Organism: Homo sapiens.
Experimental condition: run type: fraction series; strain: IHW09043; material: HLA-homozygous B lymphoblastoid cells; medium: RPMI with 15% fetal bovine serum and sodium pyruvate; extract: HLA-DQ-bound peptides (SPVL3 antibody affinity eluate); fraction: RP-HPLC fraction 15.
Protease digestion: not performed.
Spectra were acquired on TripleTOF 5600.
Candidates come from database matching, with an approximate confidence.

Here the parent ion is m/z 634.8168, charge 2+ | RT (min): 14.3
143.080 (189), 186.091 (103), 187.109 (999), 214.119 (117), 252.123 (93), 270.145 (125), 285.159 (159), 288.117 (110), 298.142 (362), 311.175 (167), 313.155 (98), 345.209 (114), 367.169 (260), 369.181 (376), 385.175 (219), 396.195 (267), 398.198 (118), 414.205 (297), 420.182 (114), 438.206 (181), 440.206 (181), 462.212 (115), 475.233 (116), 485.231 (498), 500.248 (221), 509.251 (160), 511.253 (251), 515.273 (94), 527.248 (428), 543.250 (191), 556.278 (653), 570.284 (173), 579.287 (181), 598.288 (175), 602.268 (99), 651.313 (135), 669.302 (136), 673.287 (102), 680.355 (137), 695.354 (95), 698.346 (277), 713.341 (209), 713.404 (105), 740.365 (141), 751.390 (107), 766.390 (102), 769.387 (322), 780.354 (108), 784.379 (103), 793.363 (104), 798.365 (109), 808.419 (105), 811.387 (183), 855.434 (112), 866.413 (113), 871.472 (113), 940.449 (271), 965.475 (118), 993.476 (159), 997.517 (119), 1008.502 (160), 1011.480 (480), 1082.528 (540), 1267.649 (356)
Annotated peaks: y2 +PA at 187.109; y8 at 713.341; y9 +A at 784.379; y10 +A at 855.434; y12 +AA at 997.517; b2 +AA at 143.080; b5 +EAA at 414.205; b6 +A at 485.231; b7 +A at 556.278; b11 at 940.449; b12 +A at 1011.480; b13 +A at 1082.528; y4-H2O at 311.175; y5-H2O at 398.198; y6-H2O at 527.248; y7-H2O at 598.288; y8-H2O at 695.354; y9-H2O at 766.390; b5-H2O at 396.195; b12-H2O at 993.476; internal-AAA at 214.119; internal-AAAA at 285.159; internal-AES at 288.117; internal-PAE at 298.142; internal-APAE at 369.181; internal-PAES at 385.175
Best hit: AAEAAAAPAESAAPA
ID confidence: 90%
Other candidates: n/a
Elemental formula: C53H85N15O21
Calculated monoisotopic mass: 1267.6044 Da
Mass error: +11.5 ppm
Intensity explained: 56%
Bond coverage: 8 of 14
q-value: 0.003
From protein: Brain acid soluble protein 1 (BASP1, P80723)
Location: 122-136
Organism: Homo sapiens
Measured neutral mass: 1267.619 Da